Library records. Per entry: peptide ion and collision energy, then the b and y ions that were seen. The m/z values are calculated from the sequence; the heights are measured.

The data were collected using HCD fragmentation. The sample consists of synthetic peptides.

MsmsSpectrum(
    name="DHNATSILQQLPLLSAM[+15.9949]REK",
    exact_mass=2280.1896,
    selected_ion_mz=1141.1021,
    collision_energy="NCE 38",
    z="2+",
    peaks=[(147.113,0.021,"y1"),(253.093,1.000,"b2"),(367.136,0.552,"b3"),(432.257,0.036,"y3"),(438.173,0.381,"b4"),(539.221,0.179,"b5"),(626.253,0.180,"b6"),(737.361,0.035,"y6"),(739.337,0.049,"b7"),(852.421,0.059,"b8"),(1060.582,0.159,"y9"),(1108.538,0.044,"b10")]
)

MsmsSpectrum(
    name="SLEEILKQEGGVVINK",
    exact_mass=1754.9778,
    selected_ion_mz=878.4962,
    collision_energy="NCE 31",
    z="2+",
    peaks=[(147.113,0.278,"y1"),(201.123,0.377,"b2"),(261.156,1.000,"y2"),(330.166,0.333,"b3"),(374.240,0.649,"y3"),(459.209,0.992,"b4"),(473.308,0.299,"y4"),(536.311,0.064,"y10++"),(572.293,0.548,"b5"),(572.377,0.029,"y5"),(592.812,0.102,"b11++"),(629.398,0.065,"y6"),(642.346,0.110,"b12++"),(649.396,0.034,"y12++"),(685.377,0.212,"b6"),(686.420,0.320,"y7"),(713.917,0.143,"y13++"),(778.438,0.235,"y14++"),(813.472,0.031,"b7"),(815.462,0.254,"y8"),(834.980,0.027,"y15++"),(941.530,0.200,"b8"),(943.521,0.475,"y9"),(1070.573,0.201,"b9"),(1071.616,0.777,"y10"),(1127.594,0.073,"b10"),(1184.700,0.682,"y11"),(1283.684,0.270,"b12"),(1297.784,0.127,"y12"),(1382.753,0.226,"b13"),(1426.826,0.025,"y13"),(1495.837,0.088,"b14"),(1555.869,0.034,"y14"),(1609.880,0.019,"b15")]
)

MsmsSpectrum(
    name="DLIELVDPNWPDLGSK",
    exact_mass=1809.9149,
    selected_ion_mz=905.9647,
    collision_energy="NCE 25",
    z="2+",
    peaks=[(147.113,0.020,"y1"),(229.118,0.219,"b2"),(234.145,0.035,"y2"),(291.166,0.157,"y3"),(342.202,0.251,"b3"),(404.250,0.060,"y4"),(471.245,0.532,"b4"),(507.256,0.021,"y9++"),(519.277,0.019,"y5"),(564.770,0.006,"y10++"),(584.329,0.521,"b5"),(614.304,0.006,"y11++"),(616.330,0.471,"y6"),(670.846,0.035,"y12++"),(683.397,0.318,"b6"),(735.367,0.071,"y13++"),(791.909,0.064,"y14++"),(798.424,0.114,"b7"),(802.409,0.089,"y7"),(916.452,0.045,"y8"),(1009.520,0.017,"b9"),(1013.505,1.000,"y9"),(1128.532,0.945,"y10"),(1195.599,0.158,"b10"),(1227.600,0.524,"y11"),(1340.684,0.242,"y12"),(1469.727,0.184,"y13"),(1520.763,0.020,"b13"),(1577.785,0.007,"b14"),(1582.811,0.007,"y14")]
)

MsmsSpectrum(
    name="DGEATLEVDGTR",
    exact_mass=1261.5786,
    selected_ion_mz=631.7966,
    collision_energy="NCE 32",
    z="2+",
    peaks=[(173.056,0.351,"b2"),(175.119,0.126,"y1"),(302.098,0.674,"b3"),(333.188,0.682,"y3"),(373.135,0.147,"b4"),(448.215,0.282,"y4"),(474.183,0.103,"b5"),(547.283,0.538,"y5"),(587.267,0.017,"b6"),(676.326,1.000,"y6"),(716.310,0.014,"b7"),(789.410,0.847,"y7"),(890.458,0.967,"y8"),(961.495,0.638,"y9"),(1090.537,0.028,"y10")]
)

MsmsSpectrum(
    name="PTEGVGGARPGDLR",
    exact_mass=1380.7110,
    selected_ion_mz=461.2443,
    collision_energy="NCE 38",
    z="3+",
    peaks=[(175.119,0.179,"y1"),(199.108,0.053,"b2"),(279.156,0.005,"y5++"),(288.203,1.000,"y2"),(328.150,0.003,"b3"),(385.172,0.010,"b4"),(403.230,0.004,"y3"),(421.236,0.008,"y8++"),(449.746,0.031,"y9++"),(460.251,0.005,"y4"),(499.281,0.011,"y10++"),(527.791,0.074,"y11++"),(557.304,0.098,"y5"),(592.313,0.073,"y12++"),(642.836,0.131,"y13++")]
)